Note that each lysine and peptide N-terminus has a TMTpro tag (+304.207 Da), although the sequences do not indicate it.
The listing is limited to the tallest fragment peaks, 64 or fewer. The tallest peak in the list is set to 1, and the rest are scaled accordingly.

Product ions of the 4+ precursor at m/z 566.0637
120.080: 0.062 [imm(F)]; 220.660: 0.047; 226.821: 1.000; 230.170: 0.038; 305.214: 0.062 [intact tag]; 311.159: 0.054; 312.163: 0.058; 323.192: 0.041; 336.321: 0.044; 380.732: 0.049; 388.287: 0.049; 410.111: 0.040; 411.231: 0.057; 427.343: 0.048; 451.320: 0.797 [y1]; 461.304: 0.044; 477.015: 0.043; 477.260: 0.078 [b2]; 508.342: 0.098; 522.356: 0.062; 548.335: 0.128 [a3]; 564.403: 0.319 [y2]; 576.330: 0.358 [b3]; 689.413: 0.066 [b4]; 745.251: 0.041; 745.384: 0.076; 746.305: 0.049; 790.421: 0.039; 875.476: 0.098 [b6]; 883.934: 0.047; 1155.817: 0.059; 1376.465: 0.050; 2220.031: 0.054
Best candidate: DGVIADFEVTQSMLK
P(correct): 0.90
Also possible: n/a
Modifications: only the fixed ones; Molecular formula: C88[13C]14H167N19[15N]4O31S; Explained intensity: 47%; Protein match: Cell shape-determining protein MreB (mreB, Q6MR84); Location: 96-110; Protein's organism: Bdellovibrio bacteriovorus; Neutral mass: 2260.226 Da; Residues whose order the peaks leave open: D1-G2, A5-D6, F7-M13

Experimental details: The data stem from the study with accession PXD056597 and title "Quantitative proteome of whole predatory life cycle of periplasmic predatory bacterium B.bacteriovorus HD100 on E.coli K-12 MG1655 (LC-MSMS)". Organism of origin: Bdellovibrio bacteriovorus HD100. Conditions of this sample: strain: HD100 and K-12 MG1655; material: cell pellet; genotype: wild type; medium: Ca/HEPES buffer. The proteins were cleaved with trypsin. Instrument for these spectra: Orbitrap Fusion Lumos.